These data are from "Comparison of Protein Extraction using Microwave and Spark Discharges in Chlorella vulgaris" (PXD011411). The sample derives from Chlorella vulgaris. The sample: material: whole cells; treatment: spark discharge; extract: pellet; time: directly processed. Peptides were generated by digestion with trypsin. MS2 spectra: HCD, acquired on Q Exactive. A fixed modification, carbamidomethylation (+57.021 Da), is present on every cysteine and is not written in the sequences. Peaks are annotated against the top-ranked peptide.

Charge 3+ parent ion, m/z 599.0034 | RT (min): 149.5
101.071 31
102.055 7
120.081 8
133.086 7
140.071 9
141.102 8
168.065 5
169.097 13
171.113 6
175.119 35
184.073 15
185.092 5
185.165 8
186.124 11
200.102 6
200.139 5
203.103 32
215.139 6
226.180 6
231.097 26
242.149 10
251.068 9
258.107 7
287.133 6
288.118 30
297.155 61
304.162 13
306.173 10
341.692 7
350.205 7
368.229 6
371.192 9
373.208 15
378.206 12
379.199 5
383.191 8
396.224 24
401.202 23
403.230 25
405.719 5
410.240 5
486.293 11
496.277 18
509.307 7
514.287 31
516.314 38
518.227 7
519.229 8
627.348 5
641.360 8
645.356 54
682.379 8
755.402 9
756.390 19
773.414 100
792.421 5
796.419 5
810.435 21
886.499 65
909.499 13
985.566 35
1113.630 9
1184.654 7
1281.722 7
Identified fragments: [(175.119, "y1 +R"), (304.162, "y2 +E"), (403.230, "y3 +V"), (516.314, "y4 +I"), (645.356, "y5 +E"), (773.414, "y6 +Q"), (886.499, "y7 +I"), (985.566, "y8 +V"), (1113.630, "y9 +Q"), (1184.654, "y10 +A"), (1281.722, "y11 +P"), (641.360, "y11++"), (231.097, "b2 +TE"), (288.118, "b3 +G"), (401.202, "b4 +L"), (514.287, "b5 +L"), (682.379, "b7 +PA"), (810.435, "b8 +Q"), (909.499, "b9 +V"), (287.133, "y2-NH3"), (627.348, "y5-H2O"), (755.402, "y6-H2O"), (756.390, "y6-NH3"), (378.206, "y6-H2O++"), (383.191, "b4-H2O"), (496.277, "b5-H2O"), (792.421, "b8-H2O"), (203.103, "a2"), (373.208, "a4"), (486.293, "a5"), (141.102, "internal PA-CO"), (169.097, "internal PA"), (171.113, "internal GL"), (200.102, "internal AQ"), (242.149, "internal IQ"), (258.107, "internal QE"), (297.155, "internal PAQ"), (371.192, "internal IQE"), (396.224, "internal PAQV"), (410.240, "internal LPAQ"), (509.307, "internal PAQVI"), (101.071, "Imm-Q"), (102.055, "Imm-E")]
Best candidate: TEGLLPAQVIQEIVER
P(correct): 99%
Modifications: none; Precursor mass error: -0.2 ppm; Cleavages seen: 14 of 15; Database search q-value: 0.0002; Protein match: Thioredoxin domain-containing protein (D9Q98_002809, A0A9D4TTY6); Protein positions: 145-160; Species: Chlorella vulgaris